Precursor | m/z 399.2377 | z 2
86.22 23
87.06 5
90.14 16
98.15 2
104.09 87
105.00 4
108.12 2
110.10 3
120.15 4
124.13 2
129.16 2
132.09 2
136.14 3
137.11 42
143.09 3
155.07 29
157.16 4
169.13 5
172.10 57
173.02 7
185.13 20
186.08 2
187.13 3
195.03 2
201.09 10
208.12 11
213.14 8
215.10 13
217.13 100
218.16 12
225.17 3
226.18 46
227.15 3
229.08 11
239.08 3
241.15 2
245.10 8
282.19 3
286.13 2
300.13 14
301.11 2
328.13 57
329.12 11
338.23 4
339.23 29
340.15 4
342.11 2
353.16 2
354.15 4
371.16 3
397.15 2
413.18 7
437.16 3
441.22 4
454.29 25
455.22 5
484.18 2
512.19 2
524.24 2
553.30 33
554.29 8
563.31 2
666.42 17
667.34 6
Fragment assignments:
y1 +K(+8) 155.07
y2 +A 226.18
y3 +L 339.23
y4 +D 454.29
y5 +V 553.30
y6 +L 666.42
b2 +ML 245.10
y1-H2O 137.11
y2-H2O 208.12
b4-H2O 441.22
a2 217.13
Imm-L/I 86.22
y4 iso1 455.22
y6 iso1 667.34
Sequences that fit:
- MLVDLAK(+8) (confidence 0.99)
Modified residues: a heavy SILAC label on K7 | Protein match: Glucose-6-phosphate isomerase (GPI, P06744)

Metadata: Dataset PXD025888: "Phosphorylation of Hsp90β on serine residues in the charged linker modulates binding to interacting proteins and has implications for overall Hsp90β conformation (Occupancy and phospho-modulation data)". The sample was taken from Homo sapiens. Spectra from Orbitrap Fusion. Fragments were measured at unit resolution, so match them within 0.5 m/z.